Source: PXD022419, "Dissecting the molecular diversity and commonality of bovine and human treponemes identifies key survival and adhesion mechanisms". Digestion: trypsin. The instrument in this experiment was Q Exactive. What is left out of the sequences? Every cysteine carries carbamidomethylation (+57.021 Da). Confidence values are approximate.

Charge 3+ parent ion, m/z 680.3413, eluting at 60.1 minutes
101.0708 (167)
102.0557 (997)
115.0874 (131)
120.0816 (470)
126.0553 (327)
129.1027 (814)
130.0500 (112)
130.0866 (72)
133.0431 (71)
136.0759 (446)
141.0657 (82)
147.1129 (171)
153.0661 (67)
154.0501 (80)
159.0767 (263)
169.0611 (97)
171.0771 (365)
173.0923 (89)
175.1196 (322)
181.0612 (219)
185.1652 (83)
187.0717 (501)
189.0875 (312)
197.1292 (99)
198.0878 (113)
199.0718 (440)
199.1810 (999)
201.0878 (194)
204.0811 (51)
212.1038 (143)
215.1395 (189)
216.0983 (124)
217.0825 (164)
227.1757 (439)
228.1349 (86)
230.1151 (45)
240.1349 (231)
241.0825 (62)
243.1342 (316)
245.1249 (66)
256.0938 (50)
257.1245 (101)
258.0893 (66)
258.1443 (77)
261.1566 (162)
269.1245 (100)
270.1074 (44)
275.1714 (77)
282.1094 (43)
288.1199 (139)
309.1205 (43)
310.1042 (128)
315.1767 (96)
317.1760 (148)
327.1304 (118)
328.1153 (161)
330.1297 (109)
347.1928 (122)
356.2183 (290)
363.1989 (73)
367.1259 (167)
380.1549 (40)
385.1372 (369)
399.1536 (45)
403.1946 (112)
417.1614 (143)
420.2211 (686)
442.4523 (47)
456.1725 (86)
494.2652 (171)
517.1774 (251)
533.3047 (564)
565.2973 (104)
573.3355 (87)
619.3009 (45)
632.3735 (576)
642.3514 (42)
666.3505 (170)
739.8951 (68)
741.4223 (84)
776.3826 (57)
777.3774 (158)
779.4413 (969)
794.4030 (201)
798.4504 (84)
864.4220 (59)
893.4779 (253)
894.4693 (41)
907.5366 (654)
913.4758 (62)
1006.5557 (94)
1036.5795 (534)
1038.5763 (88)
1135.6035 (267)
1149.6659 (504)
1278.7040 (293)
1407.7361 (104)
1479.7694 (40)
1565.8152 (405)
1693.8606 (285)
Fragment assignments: y1 +R = 175.1196; y3 +TS = 363.1989; y4 +G = 420.2211; y5 +I = 533.3047; y6 +V = 632.3735; y7 +F = 779.4413; y8 +K = 907.5366; y9 +E = 1036.5795; y10 +L = 1149.6659; y11 +E = 1278.7040; y12 +E = 1407.7361; y13++ +A = 739.8951; y14 +S = 1565.8152; y16 +GA = 1693.8606; y16+++ = 565.2973; b2 +ES = 217.0825; y2-NH3 = 245.1249; y4-NH3 = 403.1946; b2-H2O = 199.0718; b3-H2O = 328.1153; b4-H2O = 385.1372; b5-H2O = 456.1725; a1 = 102.0557; a2 = 189.0875; AS-H2O internal = 141.0657; AS internal = 159.0767; EG-H2O internal = 169.0611; AE-CO internal = 173.0923; EG internal = 187.0717; GAS-H2O internal = 198.0878; AE internal = 201.0878; ASA-H2O internal = 212.1038; EL-CO internal = 215.1395; GAS internal = 216.0983; ASA internal = 230.1151; EK-H2O internal = 240.1349; EL internal = 243.1342; EK internal = 258.1443; SAE-H2O internal = 270.1074; SAE internal = 288.1199; AEE internal = 330.1297; SAEE internal = 417.1614; F immonium = 120.0816
Putative peptide: ESEGASAEELEKFVIGTSR
Estimated confidence: high, 99%
Error: +8.1 ppm
Bonds covered: 15 of 18
Precursor neutral mass: 2038.002 Da
Probably co-isolated: KDDFISSIGYDGPAAIVDR/3 at m/z 680.34, with y5 = 573.3355; y7 = 741.4223; y8 = 798.4504; y9 = 913.4758